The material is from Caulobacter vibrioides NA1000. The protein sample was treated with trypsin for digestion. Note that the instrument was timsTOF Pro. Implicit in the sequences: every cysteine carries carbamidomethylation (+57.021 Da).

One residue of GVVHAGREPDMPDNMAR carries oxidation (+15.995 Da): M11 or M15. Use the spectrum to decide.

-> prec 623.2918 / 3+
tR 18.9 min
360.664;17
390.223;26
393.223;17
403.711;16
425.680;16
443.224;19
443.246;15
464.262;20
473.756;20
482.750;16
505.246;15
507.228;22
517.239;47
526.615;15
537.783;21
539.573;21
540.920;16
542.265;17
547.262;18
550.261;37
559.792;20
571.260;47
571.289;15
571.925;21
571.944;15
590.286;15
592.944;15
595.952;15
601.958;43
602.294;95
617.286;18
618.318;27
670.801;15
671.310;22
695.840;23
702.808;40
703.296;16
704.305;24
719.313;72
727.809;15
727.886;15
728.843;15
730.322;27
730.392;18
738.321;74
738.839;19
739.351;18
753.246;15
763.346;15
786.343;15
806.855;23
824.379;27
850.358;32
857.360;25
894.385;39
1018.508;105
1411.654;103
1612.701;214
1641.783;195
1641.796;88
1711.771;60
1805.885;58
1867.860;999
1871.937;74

GVVHAGREPDMPDNM[Oxidation]AR, modified at M15. For y4 at 507.228 and y6 at 719.313, M15 gives a match and placement on M11 gives none.

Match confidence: secure, 99%
Peak assignments: 393.223 b4; 403.711 b8²⁺; 425.680 y7²⁺; 443.246 b9-H2O²⁺; 464.262 b5; 507.228 y4; 571.260 y15³⁺; 601.958 precursor-CH4SO³⁺; 617.286 precursor-H2O³⁺; 670.801 y12-CH4SO²⁺; 702.808 y12²⁺; 719.313 y6; 738.321 y13²⁺; 806.855 y14²⁺; 850.358 y7; 1018.508 b10; 1612.701 y14; 1711.771 y15; 1867.860 precursor